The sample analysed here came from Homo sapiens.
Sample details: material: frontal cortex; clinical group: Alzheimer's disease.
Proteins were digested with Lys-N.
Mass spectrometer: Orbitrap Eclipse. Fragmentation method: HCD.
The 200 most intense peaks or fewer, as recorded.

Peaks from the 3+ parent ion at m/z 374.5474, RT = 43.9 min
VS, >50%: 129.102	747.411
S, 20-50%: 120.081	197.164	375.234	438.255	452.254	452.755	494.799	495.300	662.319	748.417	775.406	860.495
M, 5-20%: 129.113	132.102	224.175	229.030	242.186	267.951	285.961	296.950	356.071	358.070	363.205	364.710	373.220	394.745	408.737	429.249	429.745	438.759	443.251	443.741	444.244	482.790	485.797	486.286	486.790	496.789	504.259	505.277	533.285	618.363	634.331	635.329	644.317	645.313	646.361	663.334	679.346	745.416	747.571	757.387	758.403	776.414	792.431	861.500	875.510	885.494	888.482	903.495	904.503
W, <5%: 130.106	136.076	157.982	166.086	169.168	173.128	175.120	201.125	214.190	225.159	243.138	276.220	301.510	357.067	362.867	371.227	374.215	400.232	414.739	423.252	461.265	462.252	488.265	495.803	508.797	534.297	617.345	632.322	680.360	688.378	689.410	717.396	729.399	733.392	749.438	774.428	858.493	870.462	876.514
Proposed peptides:
  KIEAFRASLS (0.99)
Modified residues: none; Theoretical neutral mass: 1120.6241 Da; Error: -3.3 ppm; Bonds covered: 6 of 9; Measured neutral mass: 1120.620 Da; Residues whose order the peaks leave open: K1-I2, F5-A7
Matched peaks:
m/z 452.254: b_8(2+)
m/z 120.081: Imm-F
m/z 452.755: b_8(2+) isotope
m/z 903.495: b_8
m/z 443.741: b_8-17(2+)
m/z 443.251: b_8-18(2+)
m/z 663.334: y_6-17
m/z 904.503: b_8 isotope
m/z 444.244: b_8-17(2+) isotope
m/z 242.186: b_2
m/z 875.510: a_8
m/z 885.494: b_8-18
m/z 224.175: b_2-18
m/z 408.737: b_7(2+)
m/z 364.710: b_6-17(2+)
m/z 129.113: Imm-R
m/z 214.190: a_2
m/z 508.797: b_9(2+)
m/z 225.159: b_2-17
m/z 371.227: b_3
m/z 488.265: y_9-18(2+)
m/z 680.360: y_6
m/z 876.514: a_8 isotope
m/z 733.392: y_7-18
m/z 201.125: y_2-18